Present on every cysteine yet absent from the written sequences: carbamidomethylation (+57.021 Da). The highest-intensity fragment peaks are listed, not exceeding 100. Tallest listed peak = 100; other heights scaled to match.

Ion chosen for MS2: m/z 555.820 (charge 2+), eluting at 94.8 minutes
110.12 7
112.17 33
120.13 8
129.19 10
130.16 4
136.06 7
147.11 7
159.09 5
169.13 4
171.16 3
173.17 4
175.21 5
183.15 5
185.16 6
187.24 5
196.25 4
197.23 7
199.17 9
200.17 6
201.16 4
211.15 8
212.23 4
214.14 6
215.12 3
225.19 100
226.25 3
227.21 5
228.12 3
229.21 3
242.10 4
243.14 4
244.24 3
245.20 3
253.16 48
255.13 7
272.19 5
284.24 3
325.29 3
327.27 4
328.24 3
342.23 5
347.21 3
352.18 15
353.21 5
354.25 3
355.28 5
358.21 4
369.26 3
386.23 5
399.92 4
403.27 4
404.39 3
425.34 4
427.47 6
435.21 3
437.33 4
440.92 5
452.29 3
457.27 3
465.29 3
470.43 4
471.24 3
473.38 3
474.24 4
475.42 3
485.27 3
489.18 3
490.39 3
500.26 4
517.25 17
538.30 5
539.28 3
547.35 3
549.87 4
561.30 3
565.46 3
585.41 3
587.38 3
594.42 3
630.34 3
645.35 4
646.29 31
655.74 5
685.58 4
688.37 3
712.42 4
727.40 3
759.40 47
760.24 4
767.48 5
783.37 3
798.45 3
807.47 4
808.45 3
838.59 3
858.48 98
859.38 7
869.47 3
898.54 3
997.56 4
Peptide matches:
1) [Delta:H(2)C(2)]-LIVIEMNPR, 0.75
Assignments:
112.17 → a1
175.21 → y1
225.19 → a2
253.16 → b2
255.13 → y2-NH3
272.19 → y2
352.18 → b3
353.21 → b3 isotope
386.23 → y3
465.29 → b4
500.26 → y4-NH3
517.25 → y4
594.42 → b5
646.29 → y5
759.40 → y6
760.24 → y6 isotope
858.48 → y7
859.38 → y7 isotope

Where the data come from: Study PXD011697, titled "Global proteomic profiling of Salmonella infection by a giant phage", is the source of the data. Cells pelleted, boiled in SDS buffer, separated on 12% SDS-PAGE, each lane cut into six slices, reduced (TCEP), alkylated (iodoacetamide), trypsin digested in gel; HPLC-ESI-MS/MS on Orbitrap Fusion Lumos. enzyme=trypsin. Tandem mass spectra were obtained on Orbitrap Fusion Lumos. Fragment tolerance: 0.5 m/z.